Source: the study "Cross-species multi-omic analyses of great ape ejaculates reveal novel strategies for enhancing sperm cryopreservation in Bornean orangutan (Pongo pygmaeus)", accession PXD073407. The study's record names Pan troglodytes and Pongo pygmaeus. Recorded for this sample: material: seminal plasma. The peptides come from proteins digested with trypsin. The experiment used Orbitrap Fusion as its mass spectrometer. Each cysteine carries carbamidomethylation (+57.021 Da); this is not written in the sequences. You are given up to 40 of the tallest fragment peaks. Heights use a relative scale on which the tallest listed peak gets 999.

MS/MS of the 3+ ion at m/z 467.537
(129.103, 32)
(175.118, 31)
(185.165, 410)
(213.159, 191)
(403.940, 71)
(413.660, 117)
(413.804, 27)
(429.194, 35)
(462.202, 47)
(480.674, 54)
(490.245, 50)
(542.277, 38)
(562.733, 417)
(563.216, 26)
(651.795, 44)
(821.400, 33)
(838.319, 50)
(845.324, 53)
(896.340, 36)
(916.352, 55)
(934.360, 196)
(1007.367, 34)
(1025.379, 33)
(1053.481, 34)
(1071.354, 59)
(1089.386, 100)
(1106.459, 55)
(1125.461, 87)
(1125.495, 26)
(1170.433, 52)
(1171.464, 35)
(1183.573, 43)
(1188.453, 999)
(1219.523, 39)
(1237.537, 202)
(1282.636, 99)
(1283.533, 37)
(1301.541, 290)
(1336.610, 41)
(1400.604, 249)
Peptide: VLVEDDEIM[+15.9949]QR, carrying a calcium ion in place of two protons (+37.947 Da) at an undetermined site (prob. 90%)
Fragment matches:
(129.103, 32) "none"
(175.118, 31) "y1"
(185.165, 410) "a2"
(213.159, 191) "b2"
(403.940, 71) "none"
(413.660, 117) "none"
(413.804, 27) "none"
(429.194, 35) "none"
(462.202, 47) "none"
(480.674, 54) "y7²⁺"
(490.245, 50) "none"
(542.277, 38) "none"
(562.733, 417) "none"
(563.216, 26) "none"
(651.795, 44) "none"
(821.400, 33) "none"
(838.319, 50) "b7"
(845.324, 53) "y6"
(896.340, 36) "y7-CH4SO"
(916.352, 55) "none"
(934.360, 196) "none"
(1007.367, 34) "none"
(1025.379, 33) "none"
(1053.481, 34) "none"
(1071.354, 59) "none"
(1089.386, 100) "y8"
(1106.459, 55) "none"
(1125.461, 87) "none"
(1125.495, 26) "none"
(1170.433, 52) "y9-H2O"
(1171.464, 35) "none"
(1183.573, 43) "none"
(1188.453, 999) "y9"
(1219.523, 39) "none"
(1237.537, 202) "y10-CH4SO"
(1282.636, 99) "none"
(1283.533, 37) "y10-H2O"
(1301.541, 290) "y10"
(1336.610, 41) "none"
(1400.604, 249) "parent"